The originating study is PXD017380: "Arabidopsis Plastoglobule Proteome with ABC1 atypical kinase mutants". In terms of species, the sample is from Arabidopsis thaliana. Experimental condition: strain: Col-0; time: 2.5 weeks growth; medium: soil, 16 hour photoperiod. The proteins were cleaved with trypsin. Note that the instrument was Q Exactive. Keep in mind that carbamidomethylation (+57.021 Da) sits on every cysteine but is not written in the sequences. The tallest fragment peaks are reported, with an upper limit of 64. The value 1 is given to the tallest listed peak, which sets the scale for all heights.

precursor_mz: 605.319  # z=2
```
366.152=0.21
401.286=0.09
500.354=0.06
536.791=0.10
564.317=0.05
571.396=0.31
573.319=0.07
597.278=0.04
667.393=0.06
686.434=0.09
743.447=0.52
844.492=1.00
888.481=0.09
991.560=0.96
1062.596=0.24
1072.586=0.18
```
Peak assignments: 401.286 = y(3) | 500.354 = y(4) | 571.396 = y(5) | 743.447 = y(7) | 844.492 = y(8) | 991.560 = y(9) | 1062.596 = y(10) | 366.152 = b(3) | 573.319 = precursor-CH4SO^2
Assignment: M(ox)AFTGDAVLIR
Reliability: 99%
Alternatives: none
Elemental formula: C53H88N14O16S; Theoretical neutral mass: 1208.6223 Da; Backbone bonds with an ion: 7 of 10; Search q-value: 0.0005; Residues whose order the peaks leave open: G5-D6, L9-R11